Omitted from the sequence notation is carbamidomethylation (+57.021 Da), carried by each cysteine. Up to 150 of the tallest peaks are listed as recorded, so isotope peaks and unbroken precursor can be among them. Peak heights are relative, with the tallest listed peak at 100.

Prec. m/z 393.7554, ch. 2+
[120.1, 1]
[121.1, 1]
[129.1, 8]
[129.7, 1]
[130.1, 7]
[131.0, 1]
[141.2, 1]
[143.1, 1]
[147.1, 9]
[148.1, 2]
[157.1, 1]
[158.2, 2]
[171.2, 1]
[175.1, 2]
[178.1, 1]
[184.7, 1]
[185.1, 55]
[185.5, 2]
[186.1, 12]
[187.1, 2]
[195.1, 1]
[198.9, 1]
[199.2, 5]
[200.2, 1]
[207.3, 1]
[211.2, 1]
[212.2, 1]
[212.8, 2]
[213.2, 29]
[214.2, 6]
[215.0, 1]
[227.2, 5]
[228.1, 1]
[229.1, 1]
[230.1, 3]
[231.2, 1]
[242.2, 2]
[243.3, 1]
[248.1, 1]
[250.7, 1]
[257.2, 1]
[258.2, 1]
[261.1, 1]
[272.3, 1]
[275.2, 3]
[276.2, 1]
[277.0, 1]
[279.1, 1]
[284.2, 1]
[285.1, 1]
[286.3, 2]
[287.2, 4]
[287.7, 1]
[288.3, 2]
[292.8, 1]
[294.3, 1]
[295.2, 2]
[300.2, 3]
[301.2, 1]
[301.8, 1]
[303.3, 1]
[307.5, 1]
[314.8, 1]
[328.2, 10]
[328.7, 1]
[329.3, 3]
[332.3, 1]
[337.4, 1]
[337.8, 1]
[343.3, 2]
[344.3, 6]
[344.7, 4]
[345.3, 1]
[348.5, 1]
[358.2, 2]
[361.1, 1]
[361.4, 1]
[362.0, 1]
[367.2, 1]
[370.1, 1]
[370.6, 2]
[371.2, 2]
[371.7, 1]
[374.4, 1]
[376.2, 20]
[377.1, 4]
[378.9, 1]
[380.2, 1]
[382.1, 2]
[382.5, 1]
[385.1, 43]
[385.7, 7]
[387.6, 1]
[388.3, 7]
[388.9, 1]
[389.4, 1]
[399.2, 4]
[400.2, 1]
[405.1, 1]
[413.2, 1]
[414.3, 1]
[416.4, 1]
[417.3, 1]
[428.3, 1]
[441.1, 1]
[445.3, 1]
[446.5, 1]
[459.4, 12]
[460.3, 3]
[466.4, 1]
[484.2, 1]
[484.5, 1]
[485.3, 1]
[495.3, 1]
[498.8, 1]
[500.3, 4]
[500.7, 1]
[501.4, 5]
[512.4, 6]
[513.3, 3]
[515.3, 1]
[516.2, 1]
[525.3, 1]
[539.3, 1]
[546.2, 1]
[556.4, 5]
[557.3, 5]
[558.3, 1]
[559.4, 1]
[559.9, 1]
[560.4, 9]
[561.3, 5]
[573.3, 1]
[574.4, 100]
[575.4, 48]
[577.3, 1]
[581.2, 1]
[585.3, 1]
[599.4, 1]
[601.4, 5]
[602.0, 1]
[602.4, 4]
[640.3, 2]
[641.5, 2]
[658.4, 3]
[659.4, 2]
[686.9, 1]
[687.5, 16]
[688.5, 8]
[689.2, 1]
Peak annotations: {"147.1": "y1+", "275.2": "y2+", "388.3": "y3+", "459.4": "y4+", "574.4": "y5+", "687.5": "y6+", "344.3": "y6++", "213.2": "b2+", "328.2": "b3+", "399.2": "b4+", "512.4": "b5+", "640.3": "b6+", "129.1": "y1-H2O+", "556.4": "y5-H2O+", "185.1": "a2+", "300.2": "a3+", "385.1": "p-H2O++", "400.2": "b4+ isotope", "460.3": "y4+ isotope", "575.4": "y5+ isotope", "688.5": "y6+ isotope"}
Leading candidate: VLDAIKK
Certainty: 0.98
Calculated mass: 785.5011 Da | Precursor mass error: -6.1 ppm | Cleavages seen: 6 of 6 | Observed mass: 785.496 Da

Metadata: Biological source: Prymnesium parvum. The sample: strain: 12B1; material: lyophilized cell pellet; extract: tryptic peptides (urea/SDS lysate). The protease here was trypsin. Spectra were recorded on Orbitrap Fusion using CID fragmentation. MS2 resolution: low (0.5 m/z tolerance).